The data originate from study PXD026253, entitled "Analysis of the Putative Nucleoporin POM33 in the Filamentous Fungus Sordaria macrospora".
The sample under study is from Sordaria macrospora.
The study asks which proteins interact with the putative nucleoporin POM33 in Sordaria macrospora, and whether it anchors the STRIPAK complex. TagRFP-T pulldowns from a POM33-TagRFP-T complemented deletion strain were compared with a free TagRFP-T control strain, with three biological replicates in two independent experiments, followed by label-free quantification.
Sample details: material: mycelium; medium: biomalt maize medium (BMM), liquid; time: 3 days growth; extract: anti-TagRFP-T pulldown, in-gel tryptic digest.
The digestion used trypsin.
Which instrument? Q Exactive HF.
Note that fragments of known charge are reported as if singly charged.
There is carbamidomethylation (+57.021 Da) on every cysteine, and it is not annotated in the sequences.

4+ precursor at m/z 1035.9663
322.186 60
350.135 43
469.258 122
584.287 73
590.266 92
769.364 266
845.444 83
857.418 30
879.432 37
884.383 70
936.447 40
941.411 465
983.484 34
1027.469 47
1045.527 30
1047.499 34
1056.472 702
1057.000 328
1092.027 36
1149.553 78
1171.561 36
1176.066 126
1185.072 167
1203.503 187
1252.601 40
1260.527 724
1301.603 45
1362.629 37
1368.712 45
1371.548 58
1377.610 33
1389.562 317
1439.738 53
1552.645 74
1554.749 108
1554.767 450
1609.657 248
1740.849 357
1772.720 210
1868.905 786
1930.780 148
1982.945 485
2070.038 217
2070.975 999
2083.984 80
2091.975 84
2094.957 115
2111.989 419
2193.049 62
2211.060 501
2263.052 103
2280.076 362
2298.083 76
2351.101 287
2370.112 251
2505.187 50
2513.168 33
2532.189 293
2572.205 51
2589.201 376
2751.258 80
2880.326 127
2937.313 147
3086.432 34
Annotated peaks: 322.186 y2 +FR, 469.258 y3 +F, 584.287 y4 +D, 769.364 y6 +AN, 884.383 y7 +D, 941.411 y8 +G, 1203.503 y10 +FD, 1260.527 y11 +G, 1389.562 y12 +E, 1552.645 y13 +Y, 1609.657 y14 +G, 1772.720 y15 +Y, 1930.780 y17 +SA, 590.266 b5, 845.444 b7 +VR, 1368.712 b12, 1439.738 b13 +A, 1554.767 b14 +D, 1740.849 b15 +W, 1868.905 b16 +Q, 1982.945 b17 +N, 2111.989 b18 +E, 2211.060 b19 +V, 2298.083 b20 +S, 1149.553 b20++, 1185.072 b21++ +A, 2532.189 b22 +Y, 2589.201 b23 +G, 1371.548 y12-H2O, 2094.957 b18-NH3, 1047.499 b18-H2O++, 2193.049 b19-H2O, 2280.076 b20-H2O, 2351.101 b21-H2O, 1176.066 b21-H2O++, 2572.205 b23-NH3, 2083.984 a18, 350.135 int GYE
Proposed peptide: LHSHDVRPPVTEADWQNEVSAYGYEGFDGDANDFFR
Estimated probability: 99%
Modifications: none
Molecular formula: C184H254N50O61
Bond coverage: 23 of 35
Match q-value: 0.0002
Source protein: dolichyl-phosphate-mannose--protein mannosyltransferase (SMACR_06805, A0A8S8ZM15)
Residues: 447-482
Species: Sordaria macrospora
Neutral mass: 4139.836 Da
Stretches of unproven order: L1-D5, V6-R7, P8-E12, F27-D28, A31-N32, F35-R36